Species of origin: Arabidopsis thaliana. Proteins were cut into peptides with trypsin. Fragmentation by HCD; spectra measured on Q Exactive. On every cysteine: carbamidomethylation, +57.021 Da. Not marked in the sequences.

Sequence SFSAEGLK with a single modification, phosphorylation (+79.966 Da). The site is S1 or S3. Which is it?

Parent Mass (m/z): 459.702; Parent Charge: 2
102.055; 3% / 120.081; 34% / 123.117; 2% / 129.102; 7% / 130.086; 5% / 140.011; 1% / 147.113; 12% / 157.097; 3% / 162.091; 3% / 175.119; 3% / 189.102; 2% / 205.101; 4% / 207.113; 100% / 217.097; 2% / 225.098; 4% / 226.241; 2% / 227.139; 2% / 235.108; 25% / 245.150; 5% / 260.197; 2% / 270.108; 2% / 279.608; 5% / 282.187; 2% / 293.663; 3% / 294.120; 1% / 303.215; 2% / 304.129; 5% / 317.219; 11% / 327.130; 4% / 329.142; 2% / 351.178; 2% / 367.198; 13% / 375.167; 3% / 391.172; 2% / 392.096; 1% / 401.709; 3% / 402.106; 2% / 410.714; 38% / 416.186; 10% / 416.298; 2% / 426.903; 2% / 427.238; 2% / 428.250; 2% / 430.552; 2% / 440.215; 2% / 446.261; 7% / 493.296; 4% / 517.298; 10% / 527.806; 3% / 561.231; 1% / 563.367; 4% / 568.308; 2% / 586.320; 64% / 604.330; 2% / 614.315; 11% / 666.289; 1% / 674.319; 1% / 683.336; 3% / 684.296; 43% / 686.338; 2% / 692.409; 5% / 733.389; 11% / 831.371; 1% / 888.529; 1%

With the modification at S3, the peptide reads SFS[Phospho]AEGLK. The modification must be on S3, not on S1, to fit b2 at 235.108, y7^2 at 416.186 and y6 at 684.296.

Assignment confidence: firm, 99%
Peak assignments: y1 147.113 | y2 260.197 | y3 317.219 | y4 446.261 | y5 517.298 | y6 684.296 | y7 831.371 | y7^2 416.186 | b2 235.108 | b3 402.106 | y1-18 129.102 | y1-17 130.086 | y4-18 428.250 | y6-98 586.320 | y6-18 666.289 | y6-98^2 293.663 | y7-98 733.389 | y7-98^2 367.198 | b2-18 217.097 | b3-98 304.129 | b4-98 375.167 | b6-98 561.231 | b7-98 674.319 | a2 207.113 | parent-98^2 410.714 | immonium E 102.055 | immonium F 120.081